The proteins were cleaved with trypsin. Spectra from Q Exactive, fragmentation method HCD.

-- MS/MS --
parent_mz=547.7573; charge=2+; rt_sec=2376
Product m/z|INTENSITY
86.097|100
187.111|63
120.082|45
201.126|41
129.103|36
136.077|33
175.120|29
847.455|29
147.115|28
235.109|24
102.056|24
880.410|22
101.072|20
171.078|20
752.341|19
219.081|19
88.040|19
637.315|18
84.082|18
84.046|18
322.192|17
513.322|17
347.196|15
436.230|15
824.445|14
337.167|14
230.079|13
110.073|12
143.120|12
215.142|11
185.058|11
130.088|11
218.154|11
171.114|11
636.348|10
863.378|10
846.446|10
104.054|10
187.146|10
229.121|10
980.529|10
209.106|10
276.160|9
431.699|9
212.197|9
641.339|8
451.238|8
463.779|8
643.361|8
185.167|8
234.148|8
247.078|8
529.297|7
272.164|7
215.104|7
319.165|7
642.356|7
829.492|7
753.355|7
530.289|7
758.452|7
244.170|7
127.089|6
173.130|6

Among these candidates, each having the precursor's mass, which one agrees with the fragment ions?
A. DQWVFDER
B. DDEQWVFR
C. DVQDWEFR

Final answer: C, DVQDWEFR.

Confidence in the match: 99%
Peak annotations: 84.05 imm. E-H2O, 88.04 a1, 101.07 imm. Q, 102.06 imm. E, 120.08 imm. F, 175.12 y1, 187.11 a2, 215.10 b2, 319.17 y4++, 322.19 y2, 431.70 y6-H2O++, 451.24 y3, 637.32 y4, 752.34 y5, 863.38 y6-NH3, 880.41 y6